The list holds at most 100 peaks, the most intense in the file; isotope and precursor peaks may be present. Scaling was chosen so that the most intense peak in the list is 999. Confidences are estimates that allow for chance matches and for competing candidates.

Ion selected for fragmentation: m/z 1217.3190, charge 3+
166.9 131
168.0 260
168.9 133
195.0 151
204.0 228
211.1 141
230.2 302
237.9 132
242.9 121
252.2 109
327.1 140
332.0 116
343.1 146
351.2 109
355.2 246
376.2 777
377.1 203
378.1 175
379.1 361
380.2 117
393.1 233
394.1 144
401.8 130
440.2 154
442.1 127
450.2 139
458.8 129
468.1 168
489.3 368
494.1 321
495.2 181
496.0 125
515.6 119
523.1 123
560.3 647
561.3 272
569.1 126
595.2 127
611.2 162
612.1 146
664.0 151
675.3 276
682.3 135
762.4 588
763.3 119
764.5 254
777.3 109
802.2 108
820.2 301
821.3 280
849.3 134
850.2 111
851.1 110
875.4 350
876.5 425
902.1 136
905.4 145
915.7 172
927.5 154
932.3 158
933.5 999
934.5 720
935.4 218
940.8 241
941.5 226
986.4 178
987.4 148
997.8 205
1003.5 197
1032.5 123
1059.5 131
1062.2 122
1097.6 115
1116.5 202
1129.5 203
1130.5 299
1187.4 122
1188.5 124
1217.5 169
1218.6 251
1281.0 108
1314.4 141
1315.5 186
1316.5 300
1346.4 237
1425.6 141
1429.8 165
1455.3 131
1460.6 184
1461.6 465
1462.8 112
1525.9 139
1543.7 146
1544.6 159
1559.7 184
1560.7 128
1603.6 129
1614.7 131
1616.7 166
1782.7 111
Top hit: (+229.16)-YTPQTLPVGELDAVS(+79.97)PIVNETLQLSDALK(+229.16)
Confidence: 0.95
Other contenders: (+229.16)-YTPQTLPVGELDAVSPIVNET(+79.97)LQLSDALK(+229.16), probability 0.05
Modifications: a TMT 6/10/11-plex tag on the N-terminus, phosphorylation on S15 and a TMT 6/10/11-plex tag on K29
Chemical formula: C155[13C]8H268N35[15N]2O54P
Precursor error: +1.2 ppm
Explained intensity: 41%
Bonds covered: 16 of 28
Taxon: Homo sapiens
Peak labels (first sequence): 376.2 = y1, 489.3 = y2, 560.3 = y3, 675.3 = y4, 762.4 = y5, 875.4 = y6, 1003.5 = y7, 1116.5 = y8, 1559.7 = y12, 393.1 = b1, 494.1 = b2, 820.2 = b5, 933.5 = b6, 1129.5 = b8, 1543.7 = b12, 1614.7 = b13, 986.4 = y7-17, 876.5 = y14-18(2+), 905.4 = a6, 940.8 = b15(2+) or b16-98(2+), 377.1 = y1 iso1, 561.3 = y3 iso1, 763.3 = y5 iso1, 934.5 = b6 iso1, 1544.6 = b12 iso1, 1560.7 = y12 iso1

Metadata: Sampled organism(s): Homo sapiens. Sample conditions: material: liver biopsy; clinical group: chronic hepatitis C virus infection; treatment: before and after direct-acting antiviral therapy mixed in TMT plex. These spectra were measured on Orbitrap Fusion. Low-resolution MS/MS; allow 0.5 m/z on fragment masses.